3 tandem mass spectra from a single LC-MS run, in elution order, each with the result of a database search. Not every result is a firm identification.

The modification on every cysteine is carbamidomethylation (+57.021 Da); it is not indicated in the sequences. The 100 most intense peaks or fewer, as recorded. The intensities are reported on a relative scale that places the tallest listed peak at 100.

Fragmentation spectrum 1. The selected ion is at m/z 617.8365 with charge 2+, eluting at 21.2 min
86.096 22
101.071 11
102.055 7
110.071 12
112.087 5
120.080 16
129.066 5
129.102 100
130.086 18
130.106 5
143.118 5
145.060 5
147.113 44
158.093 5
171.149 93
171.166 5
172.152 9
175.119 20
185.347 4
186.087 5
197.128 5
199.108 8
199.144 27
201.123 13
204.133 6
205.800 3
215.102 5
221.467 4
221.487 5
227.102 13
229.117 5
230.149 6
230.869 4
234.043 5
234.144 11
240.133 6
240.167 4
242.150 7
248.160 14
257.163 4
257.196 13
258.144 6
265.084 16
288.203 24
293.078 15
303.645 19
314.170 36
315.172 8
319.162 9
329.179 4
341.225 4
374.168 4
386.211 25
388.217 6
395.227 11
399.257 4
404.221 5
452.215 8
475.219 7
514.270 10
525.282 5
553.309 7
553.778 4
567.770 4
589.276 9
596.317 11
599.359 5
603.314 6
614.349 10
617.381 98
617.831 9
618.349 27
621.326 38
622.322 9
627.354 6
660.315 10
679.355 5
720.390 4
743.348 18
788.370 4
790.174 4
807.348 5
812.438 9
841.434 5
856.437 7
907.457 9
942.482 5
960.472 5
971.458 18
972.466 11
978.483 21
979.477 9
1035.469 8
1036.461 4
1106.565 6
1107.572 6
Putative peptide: KKEEVPEFTK
Probability: 99%
Also possible: none in contention
Calculated monoisotopic mass: 1233.6605 Da
From protein: NADPH--cytochrome P450 reductase (POR, P16435)
Marked peaks:
- 102.055: imm(E)
- 120.080: imm(F)
- 129.102: y1-H2O
- 130.086: y1-NH3
- 130.106: y1-H2O isotope
- 147.113: y1
- 230.149: y2-H2O
- 240.167: b2-NH3
- 248.160: y2
- 257.196: b2
- 374.168: internal-PEF
- 395.227: y3
- 475.219: internal-PEFT
- 603.314: y5-H2O
- 614.349: b5
- 617.831: parent 2+
- 621.326: y5
- 720.390: y6
- 960.472: y8-H2O
- 978.483: y8
- 1106.565: y9
- 1107.572: y9 isotope
Likely also present: VVDLM[Oxidation]AHM[Oxidation]ASK/2 at m/z 617.30, with b2 199.144, y2 234.144, b3 314.170, y4 452.215, y5 589.276, y6 660.315, y7 807.348

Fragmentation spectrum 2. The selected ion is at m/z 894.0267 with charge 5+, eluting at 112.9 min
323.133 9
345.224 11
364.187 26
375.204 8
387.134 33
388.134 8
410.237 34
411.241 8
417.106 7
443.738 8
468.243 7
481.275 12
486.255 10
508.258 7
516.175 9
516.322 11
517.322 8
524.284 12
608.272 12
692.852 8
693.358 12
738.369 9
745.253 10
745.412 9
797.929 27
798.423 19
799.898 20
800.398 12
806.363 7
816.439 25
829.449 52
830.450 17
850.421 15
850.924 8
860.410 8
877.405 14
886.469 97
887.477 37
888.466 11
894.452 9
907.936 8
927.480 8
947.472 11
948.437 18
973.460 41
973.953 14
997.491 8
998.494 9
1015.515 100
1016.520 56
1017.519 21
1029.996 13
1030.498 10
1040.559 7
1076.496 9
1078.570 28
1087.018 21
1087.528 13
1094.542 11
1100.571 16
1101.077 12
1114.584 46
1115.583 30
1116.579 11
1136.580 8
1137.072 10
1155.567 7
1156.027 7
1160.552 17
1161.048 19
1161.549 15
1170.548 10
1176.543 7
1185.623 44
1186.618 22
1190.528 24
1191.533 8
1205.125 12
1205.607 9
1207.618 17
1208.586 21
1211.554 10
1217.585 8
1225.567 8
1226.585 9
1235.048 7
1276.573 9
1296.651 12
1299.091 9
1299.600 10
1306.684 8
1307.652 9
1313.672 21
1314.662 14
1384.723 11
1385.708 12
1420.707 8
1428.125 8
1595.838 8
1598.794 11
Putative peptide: EM[Oxidation]QENDASMRDVVFNYLHATAFQGTPLAQAVEGPSENVRK
Probability: 85%
Also possible: none in contention
Calculated monoisotopic mass: 4465.1067 Da
From protein: Cytochrome b-c1 complex subunit 1, mitochondrial (UQCRC1, P31930)
Marked peaks:
- 387.134: b3-H2O
- 388.134: b3-H2O isotope
- 410.237: internal-PLAQ
- 411.241: internal-PLAQ isotope
- 443.738: y8 2+
- 481.275: internal-PLAQA
- 508.258: y9 2+
- 516.175: b4-H2O
- 516.322: y4
- 517.322: y4 isotope
- 692.852: y13 2+
- 693.358: y13 2+ isotope
- 745.253: b6-H2O
- 797.929: y15 2+
- 829.449: y7
- 830.450: y7 isotope
- 886.469: y8
- 887.477: y8 isotope
- 997.491: y9-H2O
- 998.494: y9-NH3
- 1015.515: y9
- 1016.520: y9 isotope
- 1017.519: y9 2nd isotope
- 1100.571: y21 2+
- 1101.077: y21 2+ isotope
- 1114.584: y10
- 1115.583: y10 isotope
- 1116.579: y10 2nd isotope
- 1185.623: y11
- 1186.618: y11 isotope
- 1296.651: y12-NH3
- 1313.672: y12
- 1384.723: y13
- 1428.125: b25-NH3 2+

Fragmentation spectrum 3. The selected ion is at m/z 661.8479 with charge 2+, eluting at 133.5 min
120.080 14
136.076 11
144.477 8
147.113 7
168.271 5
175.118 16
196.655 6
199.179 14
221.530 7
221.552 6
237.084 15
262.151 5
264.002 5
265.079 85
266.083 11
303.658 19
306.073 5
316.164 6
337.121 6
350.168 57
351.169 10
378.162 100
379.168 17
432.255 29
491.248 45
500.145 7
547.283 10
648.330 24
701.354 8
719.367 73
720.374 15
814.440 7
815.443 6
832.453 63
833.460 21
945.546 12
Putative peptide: LETFDLLRCR
Probability: 55%
Also possible: none in contention
Marked peaks:
- 120.080: imm(F)
- 175.118: y1
- 491.248: b4
- 701.354: b6-H2O
- 719.367: b6
- 720.374: b6 isotope
- 814.440: b7-H2O
- 815.443: b7-H2O isotope
- 832.453: b7
- 833.460: b7 isotope

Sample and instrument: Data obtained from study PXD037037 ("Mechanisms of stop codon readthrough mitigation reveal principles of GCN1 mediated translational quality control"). Organisms in this study: Caenorhabditis elegans and Homo sapiens. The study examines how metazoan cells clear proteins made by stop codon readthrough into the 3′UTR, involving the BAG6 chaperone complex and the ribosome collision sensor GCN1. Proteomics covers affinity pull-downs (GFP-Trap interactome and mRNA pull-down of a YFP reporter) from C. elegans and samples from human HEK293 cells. Protease used: trypsin. Spectra were recorded on Q Exactive HF using HCD fragmentation.